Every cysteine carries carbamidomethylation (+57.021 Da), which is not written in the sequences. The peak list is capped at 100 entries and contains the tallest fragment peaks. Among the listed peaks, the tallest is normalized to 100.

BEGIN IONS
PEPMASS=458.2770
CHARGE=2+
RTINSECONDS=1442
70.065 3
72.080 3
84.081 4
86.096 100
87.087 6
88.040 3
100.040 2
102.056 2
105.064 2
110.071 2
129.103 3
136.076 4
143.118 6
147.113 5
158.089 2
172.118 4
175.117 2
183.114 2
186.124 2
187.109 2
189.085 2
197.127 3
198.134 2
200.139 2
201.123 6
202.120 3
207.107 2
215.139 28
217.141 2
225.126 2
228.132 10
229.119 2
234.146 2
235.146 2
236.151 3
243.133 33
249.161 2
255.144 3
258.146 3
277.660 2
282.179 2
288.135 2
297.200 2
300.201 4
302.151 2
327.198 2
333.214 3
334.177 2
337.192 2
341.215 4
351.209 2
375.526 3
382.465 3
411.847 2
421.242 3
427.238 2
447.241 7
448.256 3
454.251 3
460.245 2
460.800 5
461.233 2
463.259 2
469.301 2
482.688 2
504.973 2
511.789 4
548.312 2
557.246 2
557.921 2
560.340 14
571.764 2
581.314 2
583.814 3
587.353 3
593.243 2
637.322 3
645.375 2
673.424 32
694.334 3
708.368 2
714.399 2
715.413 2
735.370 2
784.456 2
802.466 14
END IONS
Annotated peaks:
mz,ion
72.080,imm(V)
84.081,imm(K-NH3)
86.096,imm(L/I)
102.056,imm(E)
129.103,y1-H2O
147.113,y1
187.109,VS internal
200.139,LN-CO internal
215.139,a2
225.126,b2-H2O
228.132,LN internal
234.146,y2
243.133,b2
333.214,y3
341.215,ILN internal
469.301,b4
560.340,y5
673.424,y6
784.456,y7-H2O
802.466,y7
Call: IEILNVSK (0.99)
Modified residues: none; Chemical formula: C41H74N10O13; Calculated monoisotopic mass: 914.5437 Da; Precursor mass error: -4.6 ppm; Matched intensity: 61%; Bond coverage: 7 of 7; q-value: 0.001; Neutral mass: 914.539 Da; Residues whose order the peaks leave open: none

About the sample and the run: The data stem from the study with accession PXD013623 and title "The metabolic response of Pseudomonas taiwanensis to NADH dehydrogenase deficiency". This one is from Pseudomonas taiwanensis. The digestion used trypsin. Data acquired on 6550 iFunnel Q-TOF LC/MS.